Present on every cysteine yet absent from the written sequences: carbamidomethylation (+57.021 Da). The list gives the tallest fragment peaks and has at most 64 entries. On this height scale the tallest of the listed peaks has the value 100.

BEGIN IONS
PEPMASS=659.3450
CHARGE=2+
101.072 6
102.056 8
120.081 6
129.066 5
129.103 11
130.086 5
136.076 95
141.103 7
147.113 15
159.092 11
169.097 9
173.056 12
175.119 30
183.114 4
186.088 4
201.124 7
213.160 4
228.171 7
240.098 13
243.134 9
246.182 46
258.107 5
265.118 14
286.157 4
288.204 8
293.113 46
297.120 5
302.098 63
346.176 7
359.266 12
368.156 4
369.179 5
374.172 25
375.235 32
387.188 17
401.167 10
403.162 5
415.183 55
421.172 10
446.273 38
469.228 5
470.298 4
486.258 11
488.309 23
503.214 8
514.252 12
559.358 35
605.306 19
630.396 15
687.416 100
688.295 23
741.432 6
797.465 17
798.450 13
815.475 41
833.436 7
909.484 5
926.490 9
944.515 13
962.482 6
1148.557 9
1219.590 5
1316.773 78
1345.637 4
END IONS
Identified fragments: 101.07 immonium Q | 102.06 immonium E | 129.07 GA internal | 136.08 immonium Y | 175.12 y1 | 183.11 a2 | 186.09 QG internal | 201.12 SI internal | 240.10 EQ-H2O internal | 258.11 EQ internal | 265.12 YE-CO internal | 288.20 y2 | 293.11 YE internal | 346.18 a3 | 374.17 b3 | 375.24 y3 | 403.16 YEQ-H2O internal | 421.17 YEQ internal | 446.27 y4 | 503.21 b4 | 559.36 y5 | 630.40 y6 | 687.42 y7 | 688.30 b6 | 797.47 y8-H2O | 798.45 y8-NH3 | 815.48 y8 | 944.52 y9
Possible identities:
1) (-17.03)-QVYEQGALASIR | 0.99
Modifications: cyclisation to pyroglutamate on the N-terminus
Formula: C58H92N16O19
Precursor error: +2.3 ppm
Cleavages seen: 9 of 11
From protein: CSN8/PSMD8/EIF3K domain-containing protein (SMACR_03534, A0A8S9A2V4)
Position in protein: 61-72
Measured neutral mass: 1316.675 Da

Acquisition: Biological source: Sordaria macrospora. Mycelium ground in liquid nitrogen, lysed, SDS-denatured; biotinylated proteins enriched on Strep-Tactin Sepharose, short SDS-PAGE, in-gel trypsin digest, C18 StageTips; nanoLC C18 50 cm, Q Exactive HF, HCD, label-free quantification (MaxQuant). Experimental condition: material: mycelium; medium: Sordaria Westergaard's medium with 50 nM biotin and 40 mg/L arginine; time: 4 days growth; treatment: biotin boost 10 µM, 30 min; extract: biotin affinity purification (Strep-Tactin). Cleavage enzyme: trypsin. MS/MS acquired on Q Exactive HF. Note that fragments of known charge are reported as if singly charged.